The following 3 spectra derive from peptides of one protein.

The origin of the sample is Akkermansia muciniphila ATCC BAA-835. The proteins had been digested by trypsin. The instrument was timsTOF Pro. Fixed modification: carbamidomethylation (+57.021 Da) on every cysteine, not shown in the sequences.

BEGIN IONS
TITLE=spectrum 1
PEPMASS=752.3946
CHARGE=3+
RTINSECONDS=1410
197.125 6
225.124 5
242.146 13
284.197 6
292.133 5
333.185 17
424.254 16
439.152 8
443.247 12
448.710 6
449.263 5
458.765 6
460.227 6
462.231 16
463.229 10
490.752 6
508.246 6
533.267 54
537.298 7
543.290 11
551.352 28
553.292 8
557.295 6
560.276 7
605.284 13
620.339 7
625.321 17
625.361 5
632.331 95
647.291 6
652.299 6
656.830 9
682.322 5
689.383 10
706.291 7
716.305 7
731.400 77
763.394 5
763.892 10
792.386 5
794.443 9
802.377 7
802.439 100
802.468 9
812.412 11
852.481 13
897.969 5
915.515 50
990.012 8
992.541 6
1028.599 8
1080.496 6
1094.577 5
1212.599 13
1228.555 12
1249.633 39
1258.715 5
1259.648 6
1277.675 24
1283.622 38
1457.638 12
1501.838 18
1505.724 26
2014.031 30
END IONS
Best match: LQPVINEEGSCIIAVVAEGTR (almost certain, 99%)
Peak assignments:
| m/z | ion |
|---|---|
| 225.124 | b2-NH3+ |
| 242.146 | b2+ |
| 284.197 | internal-IAV |
| 333.185 | y3+ |
| 424.254 | internal-PVIN |
| 449.263 | y9-H2O++ |
| 462.231 | y4+ |
| 533.267 | y5+ |
| 551.352 | b5+ |
| 553.292 | internal-PVINE |
| 632.331 | y6+ |
| 731.400 | y7+ |
| 794.443 | b7+ |
| 802.439 | y8+ |
| 915.515 | y9+ |
| 1028.599 | y10+ |
| 2014.031 | y19+ |

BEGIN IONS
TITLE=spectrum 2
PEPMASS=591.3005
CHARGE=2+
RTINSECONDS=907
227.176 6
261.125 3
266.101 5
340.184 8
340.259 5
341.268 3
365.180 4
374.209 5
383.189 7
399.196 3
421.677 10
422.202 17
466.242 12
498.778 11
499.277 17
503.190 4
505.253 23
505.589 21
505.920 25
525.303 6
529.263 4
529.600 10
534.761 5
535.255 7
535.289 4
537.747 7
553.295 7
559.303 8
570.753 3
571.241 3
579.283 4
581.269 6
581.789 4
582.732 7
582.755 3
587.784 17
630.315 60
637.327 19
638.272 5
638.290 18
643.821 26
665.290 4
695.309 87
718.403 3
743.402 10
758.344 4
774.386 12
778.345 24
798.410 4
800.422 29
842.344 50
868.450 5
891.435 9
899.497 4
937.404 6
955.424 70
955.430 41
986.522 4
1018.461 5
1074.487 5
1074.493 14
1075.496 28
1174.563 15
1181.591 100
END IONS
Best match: LIIM[Oxidation]GGDGSFR (almost certain, 99%)
Peak assignments:
| m/z | ion |
|---|---|
| 227.176 | b2+ |
| 340.259 | b3+ |
| 374.209 | internal-IIM[Oxidation] |
| 421.677 | y8++ |
| 466.242 | y4+ |
| 534.761 | y10++ |
| 559.303 | precursor-CH4SO++ |
| 581.269 | y5+ |
| 638.290 | y6+ |
| 695.309 | y7+ |
| 778.345 | y8-CH4SO+ |
| 842.344 | y8+ |
| 891.435 | y9-CH4SO+ |
| 955.430 | y9+ |

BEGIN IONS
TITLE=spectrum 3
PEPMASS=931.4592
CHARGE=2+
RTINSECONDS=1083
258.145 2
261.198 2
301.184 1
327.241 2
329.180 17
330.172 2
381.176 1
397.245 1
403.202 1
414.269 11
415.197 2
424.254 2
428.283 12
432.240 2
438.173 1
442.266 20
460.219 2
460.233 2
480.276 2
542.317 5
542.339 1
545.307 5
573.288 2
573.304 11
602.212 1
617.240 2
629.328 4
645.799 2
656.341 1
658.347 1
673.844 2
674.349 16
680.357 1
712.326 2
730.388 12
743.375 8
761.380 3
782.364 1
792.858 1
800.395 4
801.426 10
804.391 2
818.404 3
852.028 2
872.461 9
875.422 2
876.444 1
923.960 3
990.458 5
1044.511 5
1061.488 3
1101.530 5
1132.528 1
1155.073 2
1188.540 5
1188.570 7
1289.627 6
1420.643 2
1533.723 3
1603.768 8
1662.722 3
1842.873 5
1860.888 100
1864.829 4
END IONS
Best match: SGIAIMTSGGDAAGMNPAIK (almost certain, 99%)
Peak assignments:
| m/z | ion |
|---|---|
| 258.145 | b3+ |
| 301.184 | a4+ |
| 329.180 | b4+ |
| 414.269 | a5+ |
| 424.254 | b5-H2O+ |
| 428.283 | y4+ |
| 442.266 | b5+ |
| 545.307 | a6+ |
| 573.304 | b6+ |
| 656.341 | b7-H2O+ |
| 674.349 | b7+ |
| 730.388 | y7+ |
| 743.375 | b8-H2O+ |
| 761.380 | b8+ |
| 800.395 | b9-H2O+ |
| 801.426 | y8+ |
| 818.404 | b9+ |
| 872.461 | y9+ |
| 875.422 | b10+ |
| 990.458 | b11+ |
| 1044.511 | y11+ |
| 1061.488 | b12+ |
| 1101.530 | y12+ |
| 1132.528 | b13+ |
| 1188.570 | y13+ |
| 1289.627 | y14+ |
| 1420.643 | y15+ |
| 1533.723 | y16+ |

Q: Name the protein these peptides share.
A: 6-phosphofructokinase (Amuc_0210, B2UMA5).

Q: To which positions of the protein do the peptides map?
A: SGIAIMTSGGDAAGMNPAIK (2-21), LIIMGGDGSFR (97-107), LQPVINEEGSCIIAVVAEGTR (206-226).

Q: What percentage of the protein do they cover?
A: The coverage comes to 52 of 320 residues, or 16%.